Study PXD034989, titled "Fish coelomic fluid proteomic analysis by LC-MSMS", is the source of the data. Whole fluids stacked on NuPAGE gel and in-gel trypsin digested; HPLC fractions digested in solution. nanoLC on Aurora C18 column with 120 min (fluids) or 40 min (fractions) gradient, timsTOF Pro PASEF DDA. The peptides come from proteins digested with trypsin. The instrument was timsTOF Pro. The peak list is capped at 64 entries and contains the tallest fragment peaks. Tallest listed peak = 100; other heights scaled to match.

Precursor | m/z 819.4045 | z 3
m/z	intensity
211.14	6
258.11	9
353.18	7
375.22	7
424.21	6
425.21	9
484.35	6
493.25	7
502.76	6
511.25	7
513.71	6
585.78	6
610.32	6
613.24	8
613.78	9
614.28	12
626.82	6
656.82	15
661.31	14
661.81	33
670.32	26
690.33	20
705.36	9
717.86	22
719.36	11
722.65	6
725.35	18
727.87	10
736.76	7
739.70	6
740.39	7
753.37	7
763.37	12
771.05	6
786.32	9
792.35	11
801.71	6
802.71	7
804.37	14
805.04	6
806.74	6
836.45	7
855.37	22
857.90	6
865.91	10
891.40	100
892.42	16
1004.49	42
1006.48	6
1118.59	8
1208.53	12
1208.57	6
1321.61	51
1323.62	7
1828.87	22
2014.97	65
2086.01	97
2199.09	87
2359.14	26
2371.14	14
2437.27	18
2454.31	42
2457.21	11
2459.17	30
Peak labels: {"375.22": "y3+ +EVK", "690.33": "y6+ +DEA", "804.37": "y7+ +N", "891.40": "y8+ +S", "1004.49": "y9+ +L", "1828.87": "y16+", "2014.97": "y18+ +SV", "2086.01": "y19+ +A", "2199.09": "y20+ +L", "258.11": "b2+ +EQ", "613.78": "b11++", "670.32": "b12++ +L", "353.18": "b3-H2O+", "424.21": "b4-H2O+", "425.21": "b4-NH3+", "511.25": "b5-H2O+", "610.32": "b6-H2O+", "1208.53": "b11-H2O+", "1321.61": "b12-H2O+", "661.31": "b12-H2O++", "661.81": "b12-NH3++", "717.86": "b13-H2O++", "614.28": "b11++ isotope"}
Top hit: EQLASVVHSC(cam)DLLLSNDEAEVK
Conf.: very strong, 99%
Molecular formula: C103H170N28O39S | Explained intensity: 61% | Cleavages seen: 11 of 21 | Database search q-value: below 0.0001